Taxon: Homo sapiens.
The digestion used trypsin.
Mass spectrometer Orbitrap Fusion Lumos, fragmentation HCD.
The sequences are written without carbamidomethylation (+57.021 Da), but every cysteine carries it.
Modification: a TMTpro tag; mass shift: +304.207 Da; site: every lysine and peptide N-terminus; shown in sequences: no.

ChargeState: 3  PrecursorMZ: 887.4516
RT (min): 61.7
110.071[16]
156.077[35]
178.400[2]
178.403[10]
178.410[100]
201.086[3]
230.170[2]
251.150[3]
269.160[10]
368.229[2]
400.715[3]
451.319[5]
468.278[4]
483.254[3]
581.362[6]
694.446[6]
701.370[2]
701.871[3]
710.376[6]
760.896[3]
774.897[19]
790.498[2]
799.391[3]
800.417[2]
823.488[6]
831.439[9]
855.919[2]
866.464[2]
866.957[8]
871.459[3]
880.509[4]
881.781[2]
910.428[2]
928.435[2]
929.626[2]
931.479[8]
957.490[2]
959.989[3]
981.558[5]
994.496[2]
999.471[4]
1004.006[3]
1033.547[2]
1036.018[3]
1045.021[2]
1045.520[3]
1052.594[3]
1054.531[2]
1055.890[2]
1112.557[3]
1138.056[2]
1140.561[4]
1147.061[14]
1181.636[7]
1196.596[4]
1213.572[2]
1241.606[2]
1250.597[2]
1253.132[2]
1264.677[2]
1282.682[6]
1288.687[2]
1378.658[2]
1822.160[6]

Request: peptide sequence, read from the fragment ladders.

The precursor m/z of 887.4516 at charge 3+ translates to a neutral mass of 2659.333 Da.

y ladder from the C-terminus, baseline water + proton = 19.018:
y1 156.077: +137.059 = H
y2 269.160: +113.083 = L/I
y3 368.229: +99.069 = V
y4 483.254: +115.025 = D
y 799.391: +316.137 = possibly C(+57.02) + R (order not shown)
y 928.435: +129.044 = E
y 999.471: +71.036 = A
y 1112.557: +113.086 = L/I
y 1241.606: +129.049 = E
y 1378.658: +137.052 = H
MH+ minus the last y ion: 1281.68 = residues not identified by this step

b ladder, read from the N-terminal end, beginning with a proton (1.007):
b1 468.278: +467.271 = Y with the terminal +304.21
b2 581.362: +113.084 = L/I
b3 694.446: +113.084 = L/I
b4 823.488: +129.042 = E
b5 880.509: +57.021 = G
b6 981.558: +101.049 = T
b7 1052.594: +71.036 = A
b8 1181.636: +129.042 = E
b9 1282.682: +101.046 = T

Partial sequence: YLLEGTAETHELAE[316.137]DVLH. Any L could be I.

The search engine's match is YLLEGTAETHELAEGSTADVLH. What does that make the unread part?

Gap 316.137 -> GSTA (316.138)
Total: 2659.330 Da calculated, 2659.333 Da from the precursor.

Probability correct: 0.99
Identified fragments: 156.077 -> y1+ +H | 269.160 -> y2+ +L | 368.229 -> y3+ +V | 483.254 -> y4+ +D | 799.391 -> y8+ | 928.435 -> y9+ +E | 999.471 -> y10+ +A | 1112.557 -> y11+ +L | 1241.606 -> y12+ +E | 1378.658 -> y13+ +H | 468.278 -> b1+ +Y | 581.362 -> b2+ +L | 694.446 -> b3+ +L | 823.488 -> b4+ +E | 880.509 -> b5+ +G | 981.558 -> b6+ +T | 1052.594 -> b7+ +A | 1181.636 -> b8+ +E | 1282.682 -> b9+ +T | 710.376 -> b10++ +H | 774.897 -> b11++ +E | 831.439 -> b12++ +L | 866.957 -> b13++ +A | 931.479 -> b14++ +E | 959.989 -> b15++ +G | 1147.061 -> b19++ | 1196.596 -> b20++ +V | 1253.132 -> b21++ +L | 251.150 -> y2-H2O+ | 910.428 -> y9-H2O+ | 1264.677 -> b9-H2O+ | 701.370 -> b10-H2O++ | 994.496 -> b16-H2O++ | 1045.021 -> b17-H2O++ | 1138.056 -> b19-H2O++ | 881.781 -> parent-NH3+++ | 201.086 -> internal AE | 110.071 -> immonium H | 701.871 -> b10-H2O++ 13C | 1045.520 -> b17-H2O++ 13C